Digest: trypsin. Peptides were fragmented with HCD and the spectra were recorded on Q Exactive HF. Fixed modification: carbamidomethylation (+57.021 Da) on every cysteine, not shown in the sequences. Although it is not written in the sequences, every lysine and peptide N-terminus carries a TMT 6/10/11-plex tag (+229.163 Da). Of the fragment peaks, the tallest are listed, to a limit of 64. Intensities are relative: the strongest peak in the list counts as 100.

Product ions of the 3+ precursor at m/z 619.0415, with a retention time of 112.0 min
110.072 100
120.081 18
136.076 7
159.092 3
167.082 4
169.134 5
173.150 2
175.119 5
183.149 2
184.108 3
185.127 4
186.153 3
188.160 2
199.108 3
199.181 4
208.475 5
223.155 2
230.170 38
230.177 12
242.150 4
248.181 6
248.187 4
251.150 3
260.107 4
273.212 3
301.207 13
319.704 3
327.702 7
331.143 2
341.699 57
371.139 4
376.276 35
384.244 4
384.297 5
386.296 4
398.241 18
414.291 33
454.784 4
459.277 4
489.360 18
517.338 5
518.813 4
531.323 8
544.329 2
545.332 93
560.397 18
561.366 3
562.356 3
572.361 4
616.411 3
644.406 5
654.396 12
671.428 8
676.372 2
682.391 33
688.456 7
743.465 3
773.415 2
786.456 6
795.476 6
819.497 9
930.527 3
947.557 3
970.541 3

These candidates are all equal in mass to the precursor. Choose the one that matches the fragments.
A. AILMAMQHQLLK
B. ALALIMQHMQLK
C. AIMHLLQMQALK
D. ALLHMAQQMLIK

Answer C: AIMHLLQMQALK. The matched b and y ions number 4 for A, 4 for B, 15 for C and 6 for D.

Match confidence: confident, 99%
Peaks accounted for:
* 110.072 = immonium H
* 185.127 = internal AL
* 223.155 = internal HL-CO
* 230.170 = whole tag
* 242.150 = internal LQ
* 251.150 = internal HL
* 260.107 = internal QM
* 273.212 = a1
* 301.207 = b1
* 331.143 = internal MQA
* 341.699 = b4^2
* 376.276 = y1
* 386.296 = a2
* 398.241 = b5^2
* 414.291 = b2
* 454.784 = b6^2
* 489.360 = y2
* 517.338 = a3
* 518.813 = b7^2
* 545.332 = b3
* 560.397 = y3
* 654.396 = a4
* 671.428 = y4-NH3
* 682.391 = b4
* 688.456 = y4
* 795.476 = b5
* 819.497 = y5
* 930.527 = y6-NH3
* 947.557 = y6